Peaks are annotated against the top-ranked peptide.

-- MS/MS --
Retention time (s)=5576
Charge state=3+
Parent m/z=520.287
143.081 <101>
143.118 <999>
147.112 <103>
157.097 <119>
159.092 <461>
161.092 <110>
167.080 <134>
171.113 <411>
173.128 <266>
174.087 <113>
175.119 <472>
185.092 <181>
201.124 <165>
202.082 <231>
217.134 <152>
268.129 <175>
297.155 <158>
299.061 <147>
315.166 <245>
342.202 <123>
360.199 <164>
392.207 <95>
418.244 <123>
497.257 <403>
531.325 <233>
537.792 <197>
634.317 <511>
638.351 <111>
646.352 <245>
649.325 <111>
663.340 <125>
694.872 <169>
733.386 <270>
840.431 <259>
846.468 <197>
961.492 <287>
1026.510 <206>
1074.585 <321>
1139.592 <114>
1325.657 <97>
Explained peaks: 175.119: y1 +R, 360.199: y3 +AN, 497.257: y4 +H, 634.317: y5 +H, 733.386: y6 +V, 846.468: y7 +L, 961.492: y8 +D, 1074.585: y9 +L, 537.792: y9 2+, 694.872: y12 2+ +NSI, 171.113: b2 +AV, 268.129: b3-NH3, 143.118: a2, 173.128: internal SI-CO, 174.087: internal NS-CO, 201.124: internal SI, 202.082: internal NS, 297.155: internal NSI-H2O, 315.166: internal NSI, 342.202: internal ILD
Top candidate: AVNSILDLVHHANR [confident]
Elemental formula: C67H111N23O20; Calculated monoisotopic mass: 1557.8376 Da; Bond coverage: 9 of 13; Precursor neutral mass: 1557.839 Da
Further peaks fit a co-eluting peptide: FPSTPSHWLWGHDLKDR, 4+, precursor 520.51. Ions: 418.244: y3, 531.325: y4, 646.352: y5, 840.431: y7, 1026.510: y8, 1139.592: y9

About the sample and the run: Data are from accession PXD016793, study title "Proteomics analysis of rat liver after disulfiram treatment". The sample analysed here came from Rattus norvegicus. Experimental condition: strain: Sprague-Dawley; material: liver; treatment: disulfiram; dose: 100 mg/kg body weight; medium: standard diet; time: 12 weeks. The digesting enzyme was trypsin. Fragmentation by HCD; spectra measured on Q Exactive.